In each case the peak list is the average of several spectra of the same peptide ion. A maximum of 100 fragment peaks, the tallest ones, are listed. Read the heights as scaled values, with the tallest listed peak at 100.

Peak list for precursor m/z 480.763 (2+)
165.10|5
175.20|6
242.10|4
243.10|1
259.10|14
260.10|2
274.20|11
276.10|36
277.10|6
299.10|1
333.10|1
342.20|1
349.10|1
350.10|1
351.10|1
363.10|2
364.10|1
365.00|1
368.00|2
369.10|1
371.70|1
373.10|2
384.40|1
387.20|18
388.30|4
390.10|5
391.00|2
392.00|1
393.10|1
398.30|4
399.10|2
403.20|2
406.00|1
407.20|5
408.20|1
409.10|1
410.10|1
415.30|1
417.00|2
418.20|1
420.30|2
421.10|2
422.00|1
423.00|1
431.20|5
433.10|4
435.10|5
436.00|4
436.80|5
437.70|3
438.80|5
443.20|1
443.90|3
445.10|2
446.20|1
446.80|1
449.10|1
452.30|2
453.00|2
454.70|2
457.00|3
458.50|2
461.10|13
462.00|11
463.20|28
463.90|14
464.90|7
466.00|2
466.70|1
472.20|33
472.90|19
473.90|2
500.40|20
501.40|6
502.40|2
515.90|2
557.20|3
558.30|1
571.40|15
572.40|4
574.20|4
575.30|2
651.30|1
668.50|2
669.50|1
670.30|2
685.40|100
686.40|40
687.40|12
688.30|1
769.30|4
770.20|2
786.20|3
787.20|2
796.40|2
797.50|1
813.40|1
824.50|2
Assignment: CGIIIANEK
Confidence in the match: firm, 98%
Next best: none found
Elemental formula: C41H73N11O13S; Calculated monoisotopic mass: 959.5110 Da; Explained intensity: 52%; Backbone bonds with an ion: 5 of 8; Taxon: Escherichia coli
Ion assignments:
b_7 685.40
b_7 iso1 686.40
y_2 276.10
b_5 500.40
b_4 387.20
b_6 571.40
y_2-NH3 259.10
y_4 461.10
b_3 274.20
b_5 iso1 501.40
y_3 390.10
b_6 iso1 572.40
y_5 574.20
b_4 iso1 388.30
y_5-NH3 557.20
y_6-NH3 670.30
b_8-H2O 796.40
y_5 iso1 575.30
b_8-H2O iso1 797.50

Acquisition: Organism(s): Escherichia coli. Ion dissociation was performed by CID. Fragments were measured at unit resolution, so match them within 0.5 m/z.